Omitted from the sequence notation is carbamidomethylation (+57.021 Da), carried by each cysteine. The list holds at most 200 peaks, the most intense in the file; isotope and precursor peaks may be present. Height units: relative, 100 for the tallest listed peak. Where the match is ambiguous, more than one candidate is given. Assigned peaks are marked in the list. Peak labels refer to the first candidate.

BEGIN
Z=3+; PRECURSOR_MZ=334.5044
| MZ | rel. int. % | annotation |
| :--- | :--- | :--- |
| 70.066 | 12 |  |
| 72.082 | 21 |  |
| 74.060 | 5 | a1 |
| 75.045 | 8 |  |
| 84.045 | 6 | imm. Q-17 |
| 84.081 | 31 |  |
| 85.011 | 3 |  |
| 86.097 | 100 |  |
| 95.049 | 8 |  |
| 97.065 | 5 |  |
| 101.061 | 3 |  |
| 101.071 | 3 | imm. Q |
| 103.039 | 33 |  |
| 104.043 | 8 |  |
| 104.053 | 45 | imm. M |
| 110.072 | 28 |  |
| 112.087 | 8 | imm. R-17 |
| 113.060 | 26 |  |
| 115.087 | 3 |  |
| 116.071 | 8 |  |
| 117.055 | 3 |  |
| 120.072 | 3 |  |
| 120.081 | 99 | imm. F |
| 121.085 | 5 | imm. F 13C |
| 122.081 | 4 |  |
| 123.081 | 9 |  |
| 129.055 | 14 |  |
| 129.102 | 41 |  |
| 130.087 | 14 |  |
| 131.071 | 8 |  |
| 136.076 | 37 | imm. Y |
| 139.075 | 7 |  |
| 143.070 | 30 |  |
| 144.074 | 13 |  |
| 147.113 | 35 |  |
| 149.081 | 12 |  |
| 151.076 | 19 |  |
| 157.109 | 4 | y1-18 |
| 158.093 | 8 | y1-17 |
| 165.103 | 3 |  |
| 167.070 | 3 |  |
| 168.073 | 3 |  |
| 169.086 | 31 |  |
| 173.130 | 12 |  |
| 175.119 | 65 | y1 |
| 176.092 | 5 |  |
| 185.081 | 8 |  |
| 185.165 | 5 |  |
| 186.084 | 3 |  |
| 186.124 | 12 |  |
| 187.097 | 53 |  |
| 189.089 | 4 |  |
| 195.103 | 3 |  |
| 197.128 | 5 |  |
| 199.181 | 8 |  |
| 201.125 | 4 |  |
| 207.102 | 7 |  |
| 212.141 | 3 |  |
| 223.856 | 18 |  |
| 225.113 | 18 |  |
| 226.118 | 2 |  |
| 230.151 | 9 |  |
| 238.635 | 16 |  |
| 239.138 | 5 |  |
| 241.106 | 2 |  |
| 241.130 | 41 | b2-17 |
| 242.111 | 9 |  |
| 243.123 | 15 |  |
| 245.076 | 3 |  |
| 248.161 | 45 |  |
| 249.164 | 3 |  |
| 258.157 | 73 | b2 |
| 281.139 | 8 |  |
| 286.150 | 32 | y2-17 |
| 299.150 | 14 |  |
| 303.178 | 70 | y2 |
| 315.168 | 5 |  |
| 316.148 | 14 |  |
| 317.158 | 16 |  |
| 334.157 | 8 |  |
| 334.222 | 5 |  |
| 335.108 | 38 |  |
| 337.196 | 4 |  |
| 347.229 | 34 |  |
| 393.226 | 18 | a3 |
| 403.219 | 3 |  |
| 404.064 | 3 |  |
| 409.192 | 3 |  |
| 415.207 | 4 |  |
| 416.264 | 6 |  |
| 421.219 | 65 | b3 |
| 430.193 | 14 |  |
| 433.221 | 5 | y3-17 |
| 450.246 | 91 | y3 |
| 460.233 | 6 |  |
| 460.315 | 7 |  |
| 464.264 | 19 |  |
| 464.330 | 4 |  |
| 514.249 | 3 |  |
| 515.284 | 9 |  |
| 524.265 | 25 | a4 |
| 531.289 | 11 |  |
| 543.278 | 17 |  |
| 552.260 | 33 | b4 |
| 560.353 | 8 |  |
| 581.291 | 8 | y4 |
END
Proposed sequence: TRYMFQR
Assignment confidence: 99%
Chemical formula: C44H68N14O11S
Calculated mass: 1000.4913 Da
Precursor mass error: +0.1 ppm
Bond coverage: 5 of 6
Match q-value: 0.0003

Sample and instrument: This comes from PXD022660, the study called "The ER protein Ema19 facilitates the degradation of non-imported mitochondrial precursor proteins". The study covers Chlamydomonas reinhardtii and Saccharomyces cerevisiae. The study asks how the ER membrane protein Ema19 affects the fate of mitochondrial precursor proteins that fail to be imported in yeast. Digestion protease: trypsin. Analysis was carried out on Q Exactive HF. Processing: isotope clusters collapsed and converted to charge 1; other peaks left as measured.